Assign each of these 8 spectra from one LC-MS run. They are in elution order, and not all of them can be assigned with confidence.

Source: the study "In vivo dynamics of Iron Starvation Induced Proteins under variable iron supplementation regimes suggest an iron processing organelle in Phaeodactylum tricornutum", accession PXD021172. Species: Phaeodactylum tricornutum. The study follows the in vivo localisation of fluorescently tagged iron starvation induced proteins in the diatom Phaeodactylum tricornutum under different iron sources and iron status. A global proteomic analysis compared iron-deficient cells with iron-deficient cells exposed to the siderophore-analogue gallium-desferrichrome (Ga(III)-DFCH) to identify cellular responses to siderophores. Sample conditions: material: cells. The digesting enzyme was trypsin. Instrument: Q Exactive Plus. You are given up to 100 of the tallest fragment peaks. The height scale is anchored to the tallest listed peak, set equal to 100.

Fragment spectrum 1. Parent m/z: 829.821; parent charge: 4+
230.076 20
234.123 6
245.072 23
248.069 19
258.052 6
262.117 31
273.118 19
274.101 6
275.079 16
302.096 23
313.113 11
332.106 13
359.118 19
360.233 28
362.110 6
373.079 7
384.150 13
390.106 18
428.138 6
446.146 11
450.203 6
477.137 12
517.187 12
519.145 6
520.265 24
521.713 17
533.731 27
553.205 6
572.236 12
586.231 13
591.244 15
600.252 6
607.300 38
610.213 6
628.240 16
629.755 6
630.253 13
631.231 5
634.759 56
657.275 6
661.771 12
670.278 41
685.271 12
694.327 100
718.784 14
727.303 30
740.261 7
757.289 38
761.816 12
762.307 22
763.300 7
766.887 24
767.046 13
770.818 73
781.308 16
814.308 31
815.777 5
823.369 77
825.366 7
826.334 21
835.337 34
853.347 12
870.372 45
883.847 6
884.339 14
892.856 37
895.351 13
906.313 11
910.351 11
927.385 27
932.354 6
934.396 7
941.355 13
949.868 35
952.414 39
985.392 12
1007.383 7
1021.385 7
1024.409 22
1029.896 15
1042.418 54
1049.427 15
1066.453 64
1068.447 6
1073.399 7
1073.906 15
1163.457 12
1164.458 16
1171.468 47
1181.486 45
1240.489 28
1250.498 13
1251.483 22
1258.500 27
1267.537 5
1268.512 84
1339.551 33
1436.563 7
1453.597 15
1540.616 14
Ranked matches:
#1 FNNDHEID(+57.02)ESC(+57.02)NDESNASDNEESSC(+57.02)GKR	0.70
Measured neutral mass: 3315.255 Da
Peak identities: 360.233 [y3] | 520.265 [y4] | 607.300 [y5] | 694.327 [y6] | 823.369 [y7] | 952.414 [y8] | 1066.453 [y9] | 533.731 [y9^2] | 1181.486 [y10] | 591.244 [y10^2] | 1268.512 [y11] | 634.759 [y11^2] | 1339.551 [y12] | 670.278 [y12^2] | 1453.597 [y13] | 727.303 [y13^2] | 1540.616 [y14] | 770.818 [y14^2] | 835.337 [y15^2] | 892.856 [y16^2] | 949.868 [y17^2] | 1029.896 [y18^2] | 1073.399 [y19^2] | 262.117 [b2] | 628.240 [b5] | 757.289 [b6] | 870.372 [b7] | 1042.418 [b8] | 521.713 [b8^2] | 1171.468 [b9] | 586.231 [b9^2] | 1258.500 [b10] | 629.755 [b10^2] | 934.396 [y8-H2O] | 1049.427 [y9-NH3] | 1163.457 [y10-H2O] | 1164.458 [y10-NH3] | 1250.498 [y11-H2O] | 1251.483 [y11-NH3] | 661.771 [y12-NH3^2] | 1436.563 [y13-NH3] | 718.784 [y13-NH3^2] | 761.816 [y14-H2O^2] | 762.307 [y14-NH3^2] | 826.334 [y15-H2O^2] | 883.847 [y16-H2O^2] | 884.339 [y16-NH3^2] | 941.355 [y17-NH3^2] | 1021.385 [y18-NH3^2] | 740.261 [b6-NH3] | 853.347 [b7-NH3] | 1024.409 [b8-H2O] | 1240.489 [b10-H2O] | 815.777 [b13-NH3^2] | 234.123 [a2] | 600.252 [a5] | 230.076 [int(ND)] | 248.069 [int(SC(+57.02))] | 273.118 [int(SNA)] | 274.101 [int(ASD)] | 275.079 [int(C(+57.02)N)] | 302.096 [int(D(+57.02)E)] | 332.106 [int(DES)] | 359.118 [int(NDE)] | 362.110 [int(SC(+57.02)N)] | 390.106 [int(C(+57.02)ND)] | 477.137 [int(SC(+57.02)ND)] | 519.145 [int(C(+57.02)NDE)] | 1073.906 [y19^2 13C]

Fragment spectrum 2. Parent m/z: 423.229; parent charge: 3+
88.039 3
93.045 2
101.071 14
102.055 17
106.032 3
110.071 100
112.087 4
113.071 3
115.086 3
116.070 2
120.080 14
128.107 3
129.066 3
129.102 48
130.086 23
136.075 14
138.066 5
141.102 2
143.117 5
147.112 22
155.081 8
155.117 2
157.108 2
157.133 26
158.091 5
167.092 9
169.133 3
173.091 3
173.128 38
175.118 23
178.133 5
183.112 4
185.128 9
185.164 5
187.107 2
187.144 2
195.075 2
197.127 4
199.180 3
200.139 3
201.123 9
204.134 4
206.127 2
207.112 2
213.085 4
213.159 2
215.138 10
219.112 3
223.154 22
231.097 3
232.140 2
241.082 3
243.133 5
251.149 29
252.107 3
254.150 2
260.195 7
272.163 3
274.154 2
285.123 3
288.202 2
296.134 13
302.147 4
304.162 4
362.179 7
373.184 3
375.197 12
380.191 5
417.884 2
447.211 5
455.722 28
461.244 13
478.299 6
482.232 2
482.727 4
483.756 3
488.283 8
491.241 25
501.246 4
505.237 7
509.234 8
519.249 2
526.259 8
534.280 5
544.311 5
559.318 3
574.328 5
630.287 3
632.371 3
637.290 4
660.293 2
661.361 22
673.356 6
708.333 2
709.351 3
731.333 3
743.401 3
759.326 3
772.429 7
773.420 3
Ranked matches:
#1 SLTH(+57.02)VNALAER	0.75
Measured neutral mass: 1266.665 Da
Peak identities: 175.118 [y1] | 304.162 [y2] | 375.197 [y3] | 488.283 [y4] | 559.318 [y5] | 673.356 [y6] | 772.429 [y7] | 483.756 [y8^2] | 534.280 [y9^2] | 201.123 [b2] | 709.351 [b6] | 157.108 [y1-H2O] | 158.091 [y1-NH3] | 183.112 [b2-H2O] | 173.128 [a2] | 102.055 [imm. E] | 110.071 [imm. H] | 112.087 [imm. R-NH3]

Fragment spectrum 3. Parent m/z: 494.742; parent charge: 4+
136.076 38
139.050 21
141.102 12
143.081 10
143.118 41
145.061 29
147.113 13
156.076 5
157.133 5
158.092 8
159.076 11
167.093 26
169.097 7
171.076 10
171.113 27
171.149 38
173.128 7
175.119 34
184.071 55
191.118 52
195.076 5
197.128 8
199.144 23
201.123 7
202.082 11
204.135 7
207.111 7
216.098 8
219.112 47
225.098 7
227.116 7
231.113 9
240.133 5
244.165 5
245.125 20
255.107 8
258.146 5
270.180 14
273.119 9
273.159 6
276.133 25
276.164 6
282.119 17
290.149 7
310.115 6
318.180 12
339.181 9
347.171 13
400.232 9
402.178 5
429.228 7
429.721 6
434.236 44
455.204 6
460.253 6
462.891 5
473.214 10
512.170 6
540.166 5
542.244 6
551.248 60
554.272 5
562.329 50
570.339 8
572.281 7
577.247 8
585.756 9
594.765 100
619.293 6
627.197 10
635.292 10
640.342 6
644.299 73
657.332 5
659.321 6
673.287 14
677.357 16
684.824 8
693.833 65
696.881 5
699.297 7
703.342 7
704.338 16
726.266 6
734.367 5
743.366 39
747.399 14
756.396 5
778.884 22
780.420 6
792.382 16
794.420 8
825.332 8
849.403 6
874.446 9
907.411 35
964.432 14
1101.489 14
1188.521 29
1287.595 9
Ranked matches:
#1 GSGAFAVVVSH(+57.02)DDDKGTTR	0.50
#2 GSGAFAVVVSHD(+57.02)DDKGTTR	0.20
#3 GSGAFAVVVSHDD(+57.02)DKGTTR	0.05
The fragments leave the site open.
Measured neutral mass: 1974.939 Da
Peak identities for the leading candidate: 175.119 [y1] | 276.164 [y2] | 434.236 [y4] | 562.329 [y5] | 677.357 [y6] | 339.181 [y6^2] | 792.382 [y7] | 907.411 [y8] | 1101.489 [y9] | 551.248 [y9^2] | 1188.521 [y10] | 594.765 [y10^2] | 1287.595 [y11] | 644.299 [y11^2] | 693.833 [y12^2] | 462.891 [y12^3] | 743.366 [y13^2] | 778.884 [y14^2] | 145.061 [b2] | 202.082 [b3] | 273.119 [b4] | 158.092 [y1-NH3] | 273.159 [y5-NH3^2] | 542.244 [y9-H2O^2] | 585.756 [y10-H2O^2] | 635.292 [y11-H2O^2] | 684.824 [y12-H2O^2] | 734.367 [y13-H2O^2] | 184.071 [b3-H2O] | 255.107 [b4-H2O] | 402.178 [b5-H2O] | 473.214 [b6-H2O] | 572.281 [b7-H2O] | 245.125 [a4] | 659.321 [precursor^3] | 143.118 [int(AV-CO)] | 159.076 [int(GT)] | 171.113 [int(AV)] | 171.149 [int(VV-CO)] | 191.118 [int(AF-CO)] | 199.144 [int(VV)] | 216.098 [int(SGA)] | 219.112 [int(AF)] | 270.180 [int(AVV)] | 276.133 [int(GAF)] | 282.119 [int(SH(+57.02))] | 290.149 [int(AFA)] | 310.115 [int(H(+57.02)D)] | 318.180 [int(FAV)] | 347.171 [int(GAFA)] | 512.170 [int(SH(+57.02)DD)] | 540.166 [int(H(+57.02)DDD)]

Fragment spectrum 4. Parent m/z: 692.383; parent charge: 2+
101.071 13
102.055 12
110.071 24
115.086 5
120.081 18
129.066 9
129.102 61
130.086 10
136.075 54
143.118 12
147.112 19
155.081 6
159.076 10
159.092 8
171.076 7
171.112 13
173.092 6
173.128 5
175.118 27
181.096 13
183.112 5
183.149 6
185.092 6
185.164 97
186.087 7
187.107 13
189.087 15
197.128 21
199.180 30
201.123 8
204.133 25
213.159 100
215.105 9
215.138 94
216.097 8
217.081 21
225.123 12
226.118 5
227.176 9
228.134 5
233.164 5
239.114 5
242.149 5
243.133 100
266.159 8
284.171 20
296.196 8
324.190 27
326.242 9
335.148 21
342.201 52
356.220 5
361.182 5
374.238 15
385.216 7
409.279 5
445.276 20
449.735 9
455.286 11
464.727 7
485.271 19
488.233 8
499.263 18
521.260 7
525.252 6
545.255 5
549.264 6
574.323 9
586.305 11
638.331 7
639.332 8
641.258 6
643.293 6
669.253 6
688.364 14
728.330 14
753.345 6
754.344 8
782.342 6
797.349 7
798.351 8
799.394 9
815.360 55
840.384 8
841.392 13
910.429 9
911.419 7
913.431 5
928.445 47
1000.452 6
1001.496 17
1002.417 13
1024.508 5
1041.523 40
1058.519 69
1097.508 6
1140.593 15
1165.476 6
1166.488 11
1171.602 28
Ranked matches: no peptide assigned
Measured neutral mass: 1382.751 Da

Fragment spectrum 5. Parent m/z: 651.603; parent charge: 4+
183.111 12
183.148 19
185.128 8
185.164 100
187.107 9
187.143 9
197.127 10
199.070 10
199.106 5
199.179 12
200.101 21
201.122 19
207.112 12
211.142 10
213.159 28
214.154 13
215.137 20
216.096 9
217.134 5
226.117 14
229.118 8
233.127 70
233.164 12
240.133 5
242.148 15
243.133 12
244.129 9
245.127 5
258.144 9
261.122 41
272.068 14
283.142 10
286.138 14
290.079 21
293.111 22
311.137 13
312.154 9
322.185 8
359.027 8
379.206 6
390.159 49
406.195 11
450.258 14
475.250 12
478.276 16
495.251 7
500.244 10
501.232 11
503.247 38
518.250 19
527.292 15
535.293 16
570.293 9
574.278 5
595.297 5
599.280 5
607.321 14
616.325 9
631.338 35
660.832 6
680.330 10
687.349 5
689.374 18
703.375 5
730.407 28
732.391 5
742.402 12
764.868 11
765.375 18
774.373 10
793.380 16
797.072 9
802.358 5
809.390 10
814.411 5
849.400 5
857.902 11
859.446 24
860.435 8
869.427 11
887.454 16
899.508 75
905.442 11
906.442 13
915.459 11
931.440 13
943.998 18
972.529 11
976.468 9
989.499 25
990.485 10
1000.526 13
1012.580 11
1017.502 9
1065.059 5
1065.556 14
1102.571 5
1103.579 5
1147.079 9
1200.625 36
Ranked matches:
#1 LVPYEIISDKDKPMIEVIQNEK as its M+2 isotope	0.99
Modifications: none
Monoisotopic mass: 2600.3771 Da
Species: Phaeodactylum tricornutum
Measured neutral mass: 2602.383 Da (M+2 peak)
Peak identities: 518.250 [y4] | 631.338 [y5] | 730.407 [y6] | 859.446 [y7] | 972.529 [y8] | 1103.579 [y9] | 1200.625 [y10] | 887.454 [y15^2] | 943.998 [y16^2] | 1000.526 [y17^2] | 1065.059 [y18^2] | 797.072 [y20^3] | 213.159 [b2] | 258.144 [y2-H2O] | 500.244 [y4-H2O] | 501.232 [y4-NH3] | 185.164 [a2] | 406.195 [int(YEI)] | 503.247 [int(PYEI)] | 570.293 [int(PMIEV)] | 1065.556 [y18^2 13C]

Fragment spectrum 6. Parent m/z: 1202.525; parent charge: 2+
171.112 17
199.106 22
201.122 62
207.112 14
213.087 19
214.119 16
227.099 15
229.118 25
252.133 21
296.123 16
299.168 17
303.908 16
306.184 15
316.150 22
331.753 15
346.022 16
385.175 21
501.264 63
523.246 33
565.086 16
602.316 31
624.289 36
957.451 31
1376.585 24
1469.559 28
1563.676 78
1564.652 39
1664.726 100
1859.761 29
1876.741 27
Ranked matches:
#1 DISFNYTSTDTSDFSVTPTANV and a sodium ion in place of a proton (+21.982 Da), position not fixed by the fragments	0.40
Measured neutral mass: 2403.035 Da
Peak identities: 501.264 [y5] | 602.316 [y6] | 1563.676 [y15] | 1664.726 [y16] | 229.118 [b2] | 316.150 [b3] | 1469.559 [b13] | 214.119 [y2-H2O] | 201.122 [a2] | 171.112 [int(TP-CO)] | 199.106 [int(TP)]

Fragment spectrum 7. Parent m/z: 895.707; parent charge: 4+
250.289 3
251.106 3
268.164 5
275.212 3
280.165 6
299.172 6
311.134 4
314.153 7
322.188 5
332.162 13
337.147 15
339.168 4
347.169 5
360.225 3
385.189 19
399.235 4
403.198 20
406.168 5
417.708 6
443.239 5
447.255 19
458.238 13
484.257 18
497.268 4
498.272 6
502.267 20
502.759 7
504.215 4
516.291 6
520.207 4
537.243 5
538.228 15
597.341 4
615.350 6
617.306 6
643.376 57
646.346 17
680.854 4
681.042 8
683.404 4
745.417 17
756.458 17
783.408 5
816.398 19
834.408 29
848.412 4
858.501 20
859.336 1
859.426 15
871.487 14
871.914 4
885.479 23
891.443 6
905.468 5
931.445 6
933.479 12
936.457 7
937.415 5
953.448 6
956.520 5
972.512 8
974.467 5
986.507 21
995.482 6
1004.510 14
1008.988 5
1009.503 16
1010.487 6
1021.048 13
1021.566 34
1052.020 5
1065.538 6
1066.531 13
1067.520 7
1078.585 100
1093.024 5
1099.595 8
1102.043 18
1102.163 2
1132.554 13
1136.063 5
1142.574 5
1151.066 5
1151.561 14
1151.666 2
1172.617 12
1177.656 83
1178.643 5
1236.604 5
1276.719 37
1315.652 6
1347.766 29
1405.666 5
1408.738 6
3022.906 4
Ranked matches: not identified
Measured neutral mass: 3578.799 Da

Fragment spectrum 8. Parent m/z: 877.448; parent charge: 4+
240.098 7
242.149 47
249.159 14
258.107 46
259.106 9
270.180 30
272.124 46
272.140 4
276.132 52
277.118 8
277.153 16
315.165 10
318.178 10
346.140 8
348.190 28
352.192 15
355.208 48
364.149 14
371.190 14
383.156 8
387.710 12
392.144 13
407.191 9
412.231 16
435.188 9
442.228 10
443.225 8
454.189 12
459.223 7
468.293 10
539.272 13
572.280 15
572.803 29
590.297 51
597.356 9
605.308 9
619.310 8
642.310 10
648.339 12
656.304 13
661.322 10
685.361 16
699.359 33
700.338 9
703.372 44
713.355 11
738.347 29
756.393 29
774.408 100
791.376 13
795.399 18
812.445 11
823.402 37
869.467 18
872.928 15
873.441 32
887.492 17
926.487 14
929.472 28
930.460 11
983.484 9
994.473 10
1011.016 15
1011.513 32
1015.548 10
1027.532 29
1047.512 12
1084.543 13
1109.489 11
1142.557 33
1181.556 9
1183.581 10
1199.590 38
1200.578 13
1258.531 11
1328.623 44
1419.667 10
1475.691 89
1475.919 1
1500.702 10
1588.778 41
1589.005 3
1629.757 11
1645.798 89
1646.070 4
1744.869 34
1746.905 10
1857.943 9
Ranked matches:
#1 FQGSAVLALQEAAEAYLVGLFE(+57.02)DTNLC(+57.02)AIHAK	0.45
#2 FQGSAVLALQEAAEAYLVGLFED(+57.02)TNLC(+57.02)AIHAK	0.30
The fragments leave the site open.
Measured neutral mass: 3505.763 Da
Peak identities for the leading candidate: 355.208 [y3] | 468.293 [y4] | 699.359 [y6] | 812.445 [y7] | 926.487 [y8] | 1027.532 [y9] | 1142.557 [y10] | 1328.623 [y11] | 1475.691 [y12] | 738.347 [y12^2] | 1588.778 [y13] | 1645.798 [y14] | 823.402 [y14^2] | 1744.869 [y15] | 872.928 [y15^2] | 1857.943 [y16] | 929.472 [y16^2] | 1011.016 [y17^2] | 276.132 [b2] | 590.297 [b6] | 703.372 [b7] | 774.408 [b8] | 887.492 [b9] | 1015.548 [b10] | 656.304 [y11-NH3^2] | 259.106 [b2-NH3] | 572.280 [b6-H2O] | 685.361 [b7-H2O] | 756.393 [b8-H2O] | 240.098 [int(QE-H2O)] | 242.149 [int(LQ)] | 249.159 [int(YL-CO)] | 258.107 [int(QE)] | 270.180 [int(LVG)] | 272.124 [int(EAA)] | 277.153 [int(YL)] | 315.165 [int(GSAV)] | 318.178 [int(GLF)] | 346.140 [int(EAY-H2O)] | 348.190 [int(AYL)] | 364.149 [int(EAY)] | 371.190 [int(LQE)] | 435.188 [int(AEAY)] | 442.228 [int(ALQE)] | 1011.513 [y17^2 13C]